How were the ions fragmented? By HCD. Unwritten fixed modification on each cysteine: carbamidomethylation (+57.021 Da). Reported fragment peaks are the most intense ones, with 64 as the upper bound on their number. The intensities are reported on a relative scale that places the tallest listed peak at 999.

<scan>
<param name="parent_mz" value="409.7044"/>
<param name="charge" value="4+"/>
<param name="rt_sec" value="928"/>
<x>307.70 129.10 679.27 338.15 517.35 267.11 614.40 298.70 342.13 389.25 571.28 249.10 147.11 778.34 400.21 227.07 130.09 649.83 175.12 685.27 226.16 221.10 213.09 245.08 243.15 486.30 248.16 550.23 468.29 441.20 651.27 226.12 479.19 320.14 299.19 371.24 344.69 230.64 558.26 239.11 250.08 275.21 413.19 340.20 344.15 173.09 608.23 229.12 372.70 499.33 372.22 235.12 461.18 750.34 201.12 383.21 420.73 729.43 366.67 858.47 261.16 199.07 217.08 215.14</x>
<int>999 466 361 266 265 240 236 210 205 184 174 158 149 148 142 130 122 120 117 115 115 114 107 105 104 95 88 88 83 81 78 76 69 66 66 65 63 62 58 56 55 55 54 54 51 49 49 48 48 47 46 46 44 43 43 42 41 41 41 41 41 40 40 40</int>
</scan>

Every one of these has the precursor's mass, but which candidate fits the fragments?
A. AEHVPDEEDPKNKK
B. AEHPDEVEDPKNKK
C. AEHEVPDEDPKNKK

Candidate B. Matched b and y ions by option: 11 for A, 13 for B and 11 for C.

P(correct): 0.99
Fragment matches:
147.11 → y1
275.21 → y2
389.25 → y3
517.35 → y4
614.40 → y5
307.70 → y5^2+
729.43 → y6
858.47 → y7
649.83 → y11^2+
338.15 → b3
550.23 → b5
679.27 → b6
778.34 → b7
129.10 → y1-H2O
130.09 → y1-NH3
371.24 → y3-H2O
372.22 → y3-NH3
499.33 → y4-H2O
299.19 → y5-NH3^2+
420.73 → y7-H2O^2+
320.14 → b3-H2O
173.09 → a2
651.27 → a6
750.34 → a7
201.12 → internal EV-CO
213.09 → internal PD
217.08 → internal DE-CO
226.16 → internal PK
227.07 → internal DE-H2O
229.12 → internal EV
235.12 → internal HP
239.11 → internal EH-CO
243.15 → internal KN
245.08 → internal DE
249.10 → internal EH-H2O
267.11 → internal EH
340.20 → internal PKN
342.13 → internal PDE
344.15 → internal DEV
441.20 → internal PDEV
468.29 → internal PKNK
479.19 → internal EHPD
685.27 → internal PDEVED